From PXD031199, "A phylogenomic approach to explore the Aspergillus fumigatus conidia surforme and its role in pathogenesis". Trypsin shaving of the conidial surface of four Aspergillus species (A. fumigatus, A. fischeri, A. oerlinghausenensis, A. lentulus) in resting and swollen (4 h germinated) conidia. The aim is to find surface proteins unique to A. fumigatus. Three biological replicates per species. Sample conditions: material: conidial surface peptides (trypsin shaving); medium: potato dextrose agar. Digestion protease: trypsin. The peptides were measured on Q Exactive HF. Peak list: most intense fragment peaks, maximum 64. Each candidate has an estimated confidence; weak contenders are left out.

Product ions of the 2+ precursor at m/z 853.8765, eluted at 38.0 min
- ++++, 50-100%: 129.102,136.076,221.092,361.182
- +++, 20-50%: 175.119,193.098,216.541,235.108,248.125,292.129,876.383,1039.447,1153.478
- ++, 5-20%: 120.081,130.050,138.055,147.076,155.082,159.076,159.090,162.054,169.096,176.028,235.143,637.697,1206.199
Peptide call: GYAYVNYNNTADGER - 99%
Modified residues: none; Chemical formula: C73H103N21O27; Precursor mass error: +3.1 ppm; Matched intensity: 58%
Fragment assignments: 136.076 = imm. Y; 175.119 = y1; 193.098 = a2; 221.092 = b2; 235.108 = int. YA; 292.129 = b3; 361.182 = y3; 876.383 = y8; 1039.447 = y9; 1153.478 = y10